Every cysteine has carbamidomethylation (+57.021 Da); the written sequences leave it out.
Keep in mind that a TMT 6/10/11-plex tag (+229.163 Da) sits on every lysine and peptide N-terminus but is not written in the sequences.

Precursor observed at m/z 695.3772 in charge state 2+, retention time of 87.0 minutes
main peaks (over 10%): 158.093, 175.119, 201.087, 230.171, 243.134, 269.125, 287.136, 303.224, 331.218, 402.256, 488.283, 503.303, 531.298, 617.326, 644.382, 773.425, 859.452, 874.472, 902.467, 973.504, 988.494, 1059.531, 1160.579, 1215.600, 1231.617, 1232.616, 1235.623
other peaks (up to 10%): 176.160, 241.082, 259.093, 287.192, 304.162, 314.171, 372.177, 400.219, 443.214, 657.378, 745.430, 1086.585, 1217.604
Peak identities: 175.12 [y1]; 304.16 [y2]; 488.28 [y4]; 617.33 [y5]; 859.45 [y7]; 988.49 [y8]; 1059.53 [y9]; 331.22 [b1]; 402.26 [b2]; 531.30 [b3]; 644.38 [b4]; 773.43 [b5]; 902.47 [b6]; 973.50 [b7]; 1086.59 [b8]; 158.09 [y1-NH3]; 287.14 [y2-NH3]; 400.22 [y3-NH3]; 303.22 [a1]; 503.30 [a3]; 745.43 [a5]; 874.47 [a6]; 201.09 [int AE]; 241.08 [int EE-H2O]; 243.13 [int EL]; 259.09 [int EE]; 314.17 [int AEL]; 372.18 [int ELE]; 443.21 [int AELE]; 230.17 [intact tag]
Best match: TAELEEALER, 0.99
Mods: only the fixed ones; Elemental formula: C56[13C]4H101N14[15N]O22; Calculated mass: 1388.7350 Da; Mass error: +3.5 ppm; Explained intensity: 81%; From protein: Liprin-alpha-3 (Ppfia3, P60469); Organism: Mus musculus; Order taken from the database: none

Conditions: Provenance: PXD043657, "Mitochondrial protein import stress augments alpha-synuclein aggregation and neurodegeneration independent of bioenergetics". Species: Mus musculus. Sample conditions: material: spinal cord, Triton X-100 insoluble fraction; extract: 0.5% Triton X-100 insoluble fraction. The proteins had been digested by trypsin. The spectra were recorded on Orbitrap Fusion Lumos.